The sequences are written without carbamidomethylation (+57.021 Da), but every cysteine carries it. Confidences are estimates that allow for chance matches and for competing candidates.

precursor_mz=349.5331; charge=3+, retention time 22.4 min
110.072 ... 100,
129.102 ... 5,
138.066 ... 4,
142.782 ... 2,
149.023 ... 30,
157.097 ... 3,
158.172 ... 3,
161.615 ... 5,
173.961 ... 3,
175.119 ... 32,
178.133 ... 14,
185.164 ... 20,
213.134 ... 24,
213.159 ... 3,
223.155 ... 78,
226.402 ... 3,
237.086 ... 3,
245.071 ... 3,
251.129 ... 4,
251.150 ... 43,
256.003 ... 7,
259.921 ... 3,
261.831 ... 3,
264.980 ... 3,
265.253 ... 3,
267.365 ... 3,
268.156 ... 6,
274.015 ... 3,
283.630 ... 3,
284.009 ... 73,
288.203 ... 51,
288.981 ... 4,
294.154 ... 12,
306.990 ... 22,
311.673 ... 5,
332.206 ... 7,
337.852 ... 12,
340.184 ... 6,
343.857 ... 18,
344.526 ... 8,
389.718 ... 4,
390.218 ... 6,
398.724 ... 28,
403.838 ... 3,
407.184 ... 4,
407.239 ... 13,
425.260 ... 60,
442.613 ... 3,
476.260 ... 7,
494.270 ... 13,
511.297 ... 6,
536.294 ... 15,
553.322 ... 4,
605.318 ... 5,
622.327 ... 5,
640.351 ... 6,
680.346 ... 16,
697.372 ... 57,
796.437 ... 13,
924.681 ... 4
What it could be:
* HIVGSQHIR: 0.99
Mods: none
Chemical formula: C45H75N17O12
Theoretical neutral mass: 1045.5781 Da
Share of listed intensity explained: 70%
Protein: Tumor necrosis factor ligand superfamily member 11 (TNFSF11, O14788)
Position in protein: 133-141
Measured neutral mass: 1045.577 Da
Order not fixed by the main ion series: H1-I2
Peak labels:
175.119  y1
288.203  y2
425.260  y3
213.134  y3^2+
553.322  y4
640.351  y5
697.372  y6
796.437  y7
398.724  y7^2+
251.150  b2
407.239  b4
494.270  b5
622.327  b6
536.294  y4-NH3
680.346  y6-NH3
340.184  y6-H2O^2+
389.718  y7-H2O^2+
332.206  b3-H2O
476.260  b5-H2O
223.155  a2
343.857  parent-NH3^3+
129.102  int. VG-CO
157.097  int. VG
185.164  int. IV-CO
213.159  int. IV
110.072  H immonium

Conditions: Source species: Homo sapiens. Fragmentation mode: HCD.